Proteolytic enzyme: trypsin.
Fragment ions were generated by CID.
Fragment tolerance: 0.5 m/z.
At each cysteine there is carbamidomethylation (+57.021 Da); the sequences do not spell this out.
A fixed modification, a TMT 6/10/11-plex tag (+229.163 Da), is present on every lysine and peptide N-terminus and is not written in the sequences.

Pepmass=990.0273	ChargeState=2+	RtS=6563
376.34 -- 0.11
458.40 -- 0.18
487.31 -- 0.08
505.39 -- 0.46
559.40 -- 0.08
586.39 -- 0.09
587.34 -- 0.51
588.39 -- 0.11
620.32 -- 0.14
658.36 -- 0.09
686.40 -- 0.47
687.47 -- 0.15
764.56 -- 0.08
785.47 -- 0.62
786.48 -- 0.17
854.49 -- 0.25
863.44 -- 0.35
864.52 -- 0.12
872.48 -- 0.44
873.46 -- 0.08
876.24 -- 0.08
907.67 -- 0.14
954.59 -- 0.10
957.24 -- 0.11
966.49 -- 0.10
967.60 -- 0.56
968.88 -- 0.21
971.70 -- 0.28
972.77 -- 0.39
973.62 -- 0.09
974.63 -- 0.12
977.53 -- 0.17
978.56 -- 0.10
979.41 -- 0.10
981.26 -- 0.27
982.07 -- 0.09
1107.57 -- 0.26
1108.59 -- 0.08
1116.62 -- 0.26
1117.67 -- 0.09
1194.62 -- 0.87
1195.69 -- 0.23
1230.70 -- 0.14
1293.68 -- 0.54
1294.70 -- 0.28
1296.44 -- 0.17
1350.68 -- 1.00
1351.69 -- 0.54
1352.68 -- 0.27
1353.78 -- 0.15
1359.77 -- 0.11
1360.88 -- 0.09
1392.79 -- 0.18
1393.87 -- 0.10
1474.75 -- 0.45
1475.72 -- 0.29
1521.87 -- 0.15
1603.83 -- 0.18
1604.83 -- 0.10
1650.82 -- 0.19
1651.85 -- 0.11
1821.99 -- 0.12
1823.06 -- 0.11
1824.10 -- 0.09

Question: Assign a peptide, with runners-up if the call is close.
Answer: VEEVVSLMNEDEK
Certainty: secure

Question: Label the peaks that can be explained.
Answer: y8 1194.62, b5 785.47, b7-H2O 967.60, y9 1293.68, b3 587.34, b4 686.40, y2 505.39, b11 1474.75, b6 872.48, y5 863.44, b11 isotope 1475.72, y9 isotope 1294.70, parent-H2O++ 981.26, y7 1107.57, b8 1116.62, b6-H2O 854.49, y8 isotope 1195.69, y12 1650.82, y10 1392.79, b2 458.40, b12 1603.83, y6-NH3 977.53, b5 isotope 786.48, y11 1521.87, b4 isotope 687.47, b9 1230.70, y3 620.32, y5 isotope 864.52, y1 376.34, b3 isotope 588.39, y12 isotope 1651.85, b10 1359.77, y10 isotope 1393.87, b12 isotope 1604.83, y6-NH3 isotope 978.56, a4 658.36, b10 isotope 1360.88, b8 isotope 1117.67, y7 isotope 1108.59, y2-H2O 487.31, b6 isotope 873.46, a3 559.40

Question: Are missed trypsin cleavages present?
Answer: It has none.